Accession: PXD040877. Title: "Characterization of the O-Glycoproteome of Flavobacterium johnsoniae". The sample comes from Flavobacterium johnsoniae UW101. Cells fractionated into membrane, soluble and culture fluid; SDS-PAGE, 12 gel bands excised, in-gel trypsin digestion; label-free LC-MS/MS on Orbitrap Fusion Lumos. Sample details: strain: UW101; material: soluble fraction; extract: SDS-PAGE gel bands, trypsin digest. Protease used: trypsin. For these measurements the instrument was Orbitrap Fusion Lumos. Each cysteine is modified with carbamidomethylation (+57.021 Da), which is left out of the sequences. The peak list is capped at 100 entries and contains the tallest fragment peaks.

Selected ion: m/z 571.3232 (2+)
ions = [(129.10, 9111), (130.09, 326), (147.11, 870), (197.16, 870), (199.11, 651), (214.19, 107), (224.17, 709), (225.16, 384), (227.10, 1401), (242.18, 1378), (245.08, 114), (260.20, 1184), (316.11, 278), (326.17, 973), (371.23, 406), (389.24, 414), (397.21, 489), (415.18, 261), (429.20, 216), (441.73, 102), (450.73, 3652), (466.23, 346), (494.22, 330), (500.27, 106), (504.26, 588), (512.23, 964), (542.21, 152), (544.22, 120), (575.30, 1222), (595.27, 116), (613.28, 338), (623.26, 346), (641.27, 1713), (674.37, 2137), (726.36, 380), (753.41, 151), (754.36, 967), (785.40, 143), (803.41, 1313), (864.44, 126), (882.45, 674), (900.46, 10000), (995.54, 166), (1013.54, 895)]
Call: KLPEVADEIK (confident)
Monoisotopic mass: 1140.6390 Da
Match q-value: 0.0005
Neutral mass: 1140.632 Da
Termini: one end was not made by the enzyme
Residues the ladder does not order: none
Marked peaks:
m/z 900.46: y(8)
m/z 129.10: y(1)-H2O
m/z 450.73: y(8)++
m/z 674.37: y(6)
m/z 641.27: int(PEVADE)
m/z 227.10: int(PE)
m/z 242.18: b(2)
m/z 803.41: y(7)
m/z 575.30: y(5)
m/z 260.20: y(2)
m/z 326.17: int(PEV)
m/z 512.23: int(PEVAD)
m/z 1013.54: y(9)
m/z 147.11: y(1)
m/z 224.17: b(2)-H2O
m/z 882.45: b(8)
m/z 199.11: int(PE-CO)
m/z 504.26: y(4)
m/z 397.21: int(PEVA)
m/z 389.24: y(3)
m/z 371.23: y(3)-H2O
m/z 225.16: b(2)-NH3
m/z 130.09: y(1)-NH3
m/z 316.11: int(ADE)
m/z 415.18: int(EVAD)
m/z 429.20: int(ADEI)
m/z 995.54: b(9)
m/z 753.41: b(7)
m/z 785.40: y(7)-H2O
m/z 864.44: b(8)-H2O
m/z 245.08: int(DE)
m/z 214.19: a(2)
m/z 441.73: b(8)++